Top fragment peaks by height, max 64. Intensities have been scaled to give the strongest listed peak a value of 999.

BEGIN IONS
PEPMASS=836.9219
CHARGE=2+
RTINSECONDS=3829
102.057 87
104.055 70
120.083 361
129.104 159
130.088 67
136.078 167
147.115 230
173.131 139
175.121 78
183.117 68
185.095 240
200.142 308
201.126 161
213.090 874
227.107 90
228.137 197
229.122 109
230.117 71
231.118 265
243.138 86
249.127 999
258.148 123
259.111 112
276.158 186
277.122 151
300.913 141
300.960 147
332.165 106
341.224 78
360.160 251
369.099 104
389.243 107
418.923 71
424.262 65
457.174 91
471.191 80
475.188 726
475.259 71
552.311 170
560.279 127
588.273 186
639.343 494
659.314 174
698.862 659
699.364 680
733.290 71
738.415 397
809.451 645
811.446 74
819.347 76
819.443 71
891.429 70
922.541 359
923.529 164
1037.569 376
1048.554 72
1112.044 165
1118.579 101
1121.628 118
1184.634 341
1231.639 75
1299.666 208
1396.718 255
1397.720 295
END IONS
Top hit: EFPDFDLAVSYLEK (high)
Chemical formula: C79H113N15O25
Calculated mass: 1671.8032 Da
Error: +15.6 ppm
Matched intensity: 76%
Backbone bonds with an ion: 12 of 13
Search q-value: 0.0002
Taxon: Carnobacterium maltaromaticum
Explained peaks: 249.127 a2, 213.090 internal PD, 475.188 internal PDFD, 699.364 y12++ 13C, 698.862 y12++, 809.451 y7, 639.343 y5, 738.415 y6, 1037.569 y9, 120.083 F immonium, 922.541 y8, 1184.634 y10, 1397.720 y12 13C, 1396.718 y12, 360.160 internal FPD, 185.095 internal PD-CO, 147.115 y1, 1299.666 y11, 276.158 y2, 588.273 internal PDFDL, 659.314 internal PDFDLA, 552.311 y4, 136.078 Y immonium, 201.126 internal DL-CO, 129.104 y1-H2O, 277.122 b2, 258.148 y2-H2O, 259.111 b2-H2O, 229.122 internal DL, 389.243 y3, 102.057 a1, 243.138 internal LE, 471.191 b4-H2O, 733.290 b6-H2O, 130.088 y1-NH3

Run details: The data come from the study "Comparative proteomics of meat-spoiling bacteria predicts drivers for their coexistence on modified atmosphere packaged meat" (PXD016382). Recorded for this sample: material: bacterial cells; medium: meat simulation medium; time: exponential growth phase. Protein cleavage by trypsin. MS2 spectra: HCD, acquired on Q Exactive HF-X.